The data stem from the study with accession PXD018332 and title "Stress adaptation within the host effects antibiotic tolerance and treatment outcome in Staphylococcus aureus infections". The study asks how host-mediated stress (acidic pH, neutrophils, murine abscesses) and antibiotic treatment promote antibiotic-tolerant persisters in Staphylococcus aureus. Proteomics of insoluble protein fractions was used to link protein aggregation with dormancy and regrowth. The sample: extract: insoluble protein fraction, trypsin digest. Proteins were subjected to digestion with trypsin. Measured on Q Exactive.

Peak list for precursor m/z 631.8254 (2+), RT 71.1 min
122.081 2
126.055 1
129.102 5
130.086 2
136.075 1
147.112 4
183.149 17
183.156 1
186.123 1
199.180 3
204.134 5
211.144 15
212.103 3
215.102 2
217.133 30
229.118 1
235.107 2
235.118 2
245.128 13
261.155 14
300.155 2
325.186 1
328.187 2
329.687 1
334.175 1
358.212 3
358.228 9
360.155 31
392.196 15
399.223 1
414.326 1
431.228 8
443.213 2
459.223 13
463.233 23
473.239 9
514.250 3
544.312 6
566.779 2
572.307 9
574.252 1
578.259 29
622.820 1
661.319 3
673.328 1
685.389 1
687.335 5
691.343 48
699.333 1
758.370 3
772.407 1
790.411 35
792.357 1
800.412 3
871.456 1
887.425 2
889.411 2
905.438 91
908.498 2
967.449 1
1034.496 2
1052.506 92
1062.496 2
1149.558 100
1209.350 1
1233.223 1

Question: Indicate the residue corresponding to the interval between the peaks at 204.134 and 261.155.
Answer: The residue mass of glycine (G) is 57.021, which matches the gap of 57.021.

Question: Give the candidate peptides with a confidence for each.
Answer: LPFDVLDAMGGK [confident]

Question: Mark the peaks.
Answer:
147.112	y1
204.134	y2
261.155	y3
392.196	y4
463.233	y5
578.259	y6
691.343	y7
790.411	y8
905.438	y9
1052.506	y10
1149.558	y11
211.144	b2
358.212	b3
473.239	b4
572.307	b5
685.389	b6
800.412	b7
871.456	b8
129.102	y1-H2O
130.086	y1-NH3
186.123	y2-H2O
673.328	y7-H2O
772.407	y8-H2O
887.425	y9-H2O
1034.496	y10-H2O
183.149	a2
544.312	a5
622.820	parent-H2O^2
215.102	internal-DV
217.133	internal-PF-CO
229.118	internal-LD
245.128	internal-PF
300.155	internal-LDA
328.187	internal-DVL
360.155	internal-PFD
399.223	internal-VLDA
443.213	internal-DVLD
459.223	internal-PFDV
687.335	internal-PFDVLD